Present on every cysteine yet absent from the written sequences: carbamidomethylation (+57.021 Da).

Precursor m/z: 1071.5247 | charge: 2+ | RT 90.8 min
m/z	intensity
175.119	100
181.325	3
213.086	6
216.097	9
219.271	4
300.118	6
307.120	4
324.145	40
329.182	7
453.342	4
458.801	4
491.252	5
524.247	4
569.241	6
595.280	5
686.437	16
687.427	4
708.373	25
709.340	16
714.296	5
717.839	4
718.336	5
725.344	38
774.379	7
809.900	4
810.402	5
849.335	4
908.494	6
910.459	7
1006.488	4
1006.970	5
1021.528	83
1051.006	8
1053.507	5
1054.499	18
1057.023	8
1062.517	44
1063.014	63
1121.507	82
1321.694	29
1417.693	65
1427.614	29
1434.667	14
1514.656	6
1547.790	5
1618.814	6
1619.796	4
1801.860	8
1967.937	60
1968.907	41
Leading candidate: WHSSARPPSDALELAYADR (very strong, 99%)
Mods: none
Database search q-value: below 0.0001
Protein match: Ankyrin repeat and SAM domain-containing protein 3 (Anks3, Q9CZK6)
Residues: 484-502
Protein's organism: Mus musculus
Labelled peaks:
- 175.119: y1
- 1021.528: y9
- 1121.507: b10
- 1417.693: y13
- 1063.014: p-NH3^2+
- 1967.937: b18
- 1062.517: p-H2O^2+
- 324.145: b2
- 725.344: b6
- 708.373: y6
- 709.340: y13^2+
- 1434.667: b13
- 1801.860: y17-NH3
- 774.379: b14^2+
- 1618.814: b15
- 569.241: b5
- 300.118: int PSD
- 718.336: b13^2+ 13C
- 595.280: y5
- 810.402: b15^2+ 13C
- 717.839: b13^2+
- 1006.488: b9
- 809.900: b15^2+
- 524.247: y4

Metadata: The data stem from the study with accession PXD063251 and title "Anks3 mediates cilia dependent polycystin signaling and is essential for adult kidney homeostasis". Source species: Mus musculus. The protease used was trypsin. Which instrument? Q Exactive Plus.